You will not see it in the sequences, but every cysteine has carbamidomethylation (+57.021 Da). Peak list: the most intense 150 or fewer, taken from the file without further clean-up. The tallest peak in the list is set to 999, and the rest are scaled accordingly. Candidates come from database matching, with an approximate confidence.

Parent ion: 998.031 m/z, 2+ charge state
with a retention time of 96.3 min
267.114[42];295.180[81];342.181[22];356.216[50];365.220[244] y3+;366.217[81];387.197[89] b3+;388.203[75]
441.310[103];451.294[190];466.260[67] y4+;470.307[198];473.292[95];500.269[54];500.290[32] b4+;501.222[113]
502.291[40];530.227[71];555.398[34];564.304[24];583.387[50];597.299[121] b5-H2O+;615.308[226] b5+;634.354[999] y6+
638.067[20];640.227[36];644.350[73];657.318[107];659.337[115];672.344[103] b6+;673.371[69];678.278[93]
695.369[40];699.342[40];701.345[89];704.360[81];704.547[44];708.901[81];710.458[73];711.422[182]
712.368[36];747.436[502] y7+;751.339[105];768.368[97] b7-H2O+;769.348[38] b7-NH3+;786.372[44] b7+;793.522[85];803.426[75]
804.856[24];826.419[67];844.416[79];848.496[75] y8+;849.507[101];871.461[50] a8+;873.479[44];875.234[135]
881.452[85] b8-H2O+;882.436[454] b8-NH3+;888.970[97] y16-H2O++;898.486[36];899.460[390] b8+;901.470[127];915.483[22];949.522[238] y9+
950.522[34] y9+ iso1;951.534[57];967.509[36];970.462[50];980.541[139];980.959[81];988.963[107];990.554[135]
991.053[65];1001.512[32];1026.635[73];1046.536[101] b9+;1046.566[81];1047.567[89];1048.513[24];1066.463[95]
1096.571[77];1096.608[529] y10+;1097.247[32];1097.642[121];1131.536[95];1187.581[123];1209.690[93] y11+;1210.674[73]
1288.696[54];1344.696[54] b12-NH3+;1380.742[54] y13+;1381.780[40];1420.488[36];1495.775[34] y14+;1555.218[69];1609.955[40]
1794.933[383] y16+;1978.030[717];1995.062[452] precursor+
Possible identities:
1. SLWLDGNLFTTLPATAFK [99%]
Theoretical neutral mass: 1994.0513 Da; Backbone bonds with an ion: 13 of 17; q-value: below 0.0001

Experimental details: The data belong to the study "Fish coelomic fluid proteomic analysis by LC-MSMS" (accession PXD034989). The sample was digested using trypsin. Measured on timsTOF Pro.